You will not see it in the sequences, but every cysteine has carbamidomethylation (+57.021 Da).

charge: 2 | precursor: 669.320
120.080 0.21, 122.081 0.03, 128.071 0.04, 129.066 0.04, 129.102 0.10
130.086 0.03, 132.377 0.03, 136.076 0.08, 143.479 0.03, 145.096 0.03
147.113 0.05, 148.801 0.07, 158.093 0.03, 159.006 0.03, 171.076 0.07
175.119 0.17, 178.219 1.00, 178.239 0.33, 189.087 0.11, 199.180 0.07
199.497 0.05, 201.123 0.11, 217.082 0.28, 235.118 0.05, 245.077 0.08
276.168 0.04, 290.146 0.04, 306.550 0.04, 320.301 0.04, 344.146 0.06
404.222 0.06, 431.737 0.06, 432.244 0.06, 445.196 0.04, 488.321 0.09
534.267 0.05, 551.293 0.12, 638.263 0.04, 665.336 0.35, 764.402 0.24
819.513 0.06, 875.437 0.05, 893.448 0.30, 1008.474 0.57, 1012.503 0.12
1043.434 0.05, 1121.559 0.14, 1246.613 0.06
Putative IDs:
1. TDIDEVNFQTR	99%
Calculated mass: 1336.6259 Da | Cleavages seen: 9 of 10 | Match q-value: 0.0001 | Observed mass: 1336.625 Da
Annotation: 120.080 is F immonium; 158.093 is y1-NH3; 175.119 is y1; 189.087 is a2; 217.082 is b2; 245.077 is int(DE); 276.168 is y2; 344.146 is int(DID); 404.222 is y3; 445.196 is b4; 534.267 is y4-NH3; 551.293 is y4; 665.336 is y5; 764.402 is y6; 875.437 is y7-H2O; 893.448 is y7; 1008.474 is y8; 1121.559 is y9

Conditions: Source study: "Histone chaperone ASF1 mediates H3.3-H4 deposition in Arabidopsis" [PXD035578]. Taxon: Arabidopsis thaliana. The enzyme used for digestion was trypsin. The spectra were recorded with HCD fragmentation.